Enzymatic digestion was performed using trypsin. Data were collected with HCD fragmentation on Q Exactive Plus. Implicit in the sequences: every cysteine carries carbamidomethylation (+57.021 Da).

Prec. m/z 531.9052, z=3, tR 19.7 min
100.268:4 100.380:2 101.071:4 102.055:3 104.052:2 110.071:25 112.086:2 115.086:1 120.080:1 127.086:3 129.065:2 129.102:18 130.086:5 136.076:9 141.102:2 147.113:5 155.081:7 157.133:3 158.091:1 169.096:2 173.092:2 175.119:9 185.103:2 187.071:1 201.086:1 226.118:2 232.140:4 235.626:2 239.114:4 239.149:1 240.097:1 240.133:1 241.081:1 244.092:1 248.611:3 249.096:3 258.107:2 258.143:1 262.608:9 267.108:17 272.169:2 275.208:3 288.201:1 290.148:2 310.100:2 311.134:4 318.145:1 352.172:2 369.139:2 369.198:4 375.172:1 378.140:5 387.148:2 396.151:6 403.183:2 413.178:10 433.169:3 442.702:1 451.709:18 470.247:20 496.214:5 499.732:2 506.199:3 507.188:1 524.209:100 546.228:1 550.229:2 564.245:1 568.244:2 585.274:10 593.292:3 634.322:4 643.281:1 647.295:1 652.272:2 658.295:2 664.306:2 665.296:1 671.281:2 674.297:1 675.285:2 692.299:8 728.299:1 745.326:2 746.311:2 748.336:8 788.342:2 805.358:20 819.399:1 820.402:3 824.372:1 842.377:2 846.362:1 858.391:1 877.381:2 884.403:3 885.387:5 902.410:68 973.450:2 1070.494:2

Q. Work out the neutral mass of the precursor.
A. Evaluating 3 × (m/z − 1.00728) gives 1592.694 Da.

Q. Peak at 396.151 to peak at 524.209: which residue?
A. Between the peaks lies a gap of 128.058, matching glutamine (Q), for which the residue mass is 128.059.

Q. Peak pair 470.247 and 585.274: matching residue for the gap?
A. The difference is 115.027, which corresponds to aspartate (D), residue mass 115.027.

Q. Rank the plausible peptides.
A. HEEQPAPGYDTHGR
Posterior probability: 0.99

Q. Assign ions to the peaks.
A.
101.071 imm. Q
102.055 imm. E
110.071 imm. H
112.086 imm. R-NH3
127.086 internal PG-CO
136.076 imm. Y
141.102 internal PA-CO
155.081 internal PG
158.091 y(1)-NH3
169.096 internal PA
175.119 y(1)
185.103 y(3)(2+)
226.118 internal QP
232.140 y(2)
235.626 y(4)(2+)
239.114 a(2)
240.097 internal EQ-H2O
249.096 b(2)-H2O
258.107 internal EQ
262.608 b(4)(2+)
267.108 b(2)
311.134 b(5)(2+)
318.145 internal PGY
352.172 y(3)-NH3
369.139 internal EEQ-H2O
369.198 y(3)
378.140 b(3)-H2O
387.148 internal EEQ
396.151 b(3)
403.183 y(7)(2+)
433.169 internal PGYD
442.702 y(8)-H2O(2+)
451.709 y(8)(2+)
470.247 y(4)
496.214 b(9)-H2O(2+)
506.199 b(4)-H2O
524.209 b(4)
568.244 y(5)-NH3
585.274 y(5)
664.306 y(12)(2+)
671.281 internal PGYDTH
692.299 b(6)
748.336 y(6)
805.358 y(7)
884.403 y(8)-H2O
885.387 y(8)-NH3
902.410 y(8)
973.450 y(9)
1070.494 y(10)

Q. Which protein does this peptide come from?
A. Tight junction protein 1 (TJP1, Q07157), residues 1157 to 1170.

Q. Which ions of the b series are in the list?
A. b2, b3, b4, b5 and b6.